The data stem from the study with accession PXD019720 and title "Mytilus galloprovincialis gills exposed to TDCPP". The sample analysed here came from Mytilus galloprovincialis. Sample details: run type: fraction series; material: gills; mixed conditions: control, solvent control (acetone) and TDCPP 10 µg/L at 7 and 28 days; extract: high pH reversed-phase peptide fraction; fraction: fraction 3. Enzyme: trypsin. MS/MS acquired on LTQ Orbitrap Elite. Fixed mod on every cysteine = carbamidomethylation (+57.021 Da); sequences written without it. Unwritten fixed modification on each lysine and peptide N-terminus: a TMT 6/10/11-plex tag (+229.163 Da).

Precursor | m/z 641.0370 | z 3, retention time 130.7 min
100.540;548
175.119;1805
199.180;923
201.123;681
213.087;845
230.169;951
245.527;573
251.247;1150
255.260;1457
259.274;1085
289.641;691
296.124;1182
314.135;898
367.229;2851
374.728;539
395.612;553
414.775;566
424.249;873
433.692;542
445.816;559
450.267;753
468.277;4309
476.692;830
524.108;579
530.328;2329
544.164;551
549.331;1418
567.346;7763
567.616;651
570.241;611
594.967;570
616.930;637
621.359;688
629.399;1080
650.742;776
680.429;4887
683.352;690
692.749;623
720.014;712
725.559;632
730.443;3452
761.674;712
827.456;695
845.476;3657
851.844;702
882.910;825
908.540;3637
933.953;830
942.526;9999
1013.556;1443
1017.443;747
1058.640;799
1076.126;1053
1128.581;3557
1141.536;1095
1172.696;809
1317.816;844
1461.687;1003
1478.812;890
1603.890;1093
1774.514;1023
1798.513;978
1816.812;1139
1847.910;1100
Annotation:
m/z 175.119: y1
m/z 201.123: int(TV)
m/z 213.087: int(PD)
m/z 230.169: intact tag
m/z 296.124: int(PDT-H2O)
m/z 314.135: int(PDT)
m/z 367.229: b1
m/z 450.267: b2-H2O
m/z 468.277: b2
m/z 530.328: y4
m/z 549.331: b3-H2O
m/z 567.346: b3
m/z 629.399: y5
m/z 680.429: b4
m/z 730.443: y6
m/z 827.456: y7-H2O
m/z 845.476: y7
m/z 908.540: b6
m/z 942.526: y8
m/z 1013.556: y9
m/z 1128.581: y10
Proposed peptide: HTVILDAPDTVLIER, 99%
PTMs: only the fixed ones; Calculated mass: 1920.0883 Da; Share of listed intensity explained: 63%; Cleavages seen: 12 of 14; Species: Mytilus galloprovincialis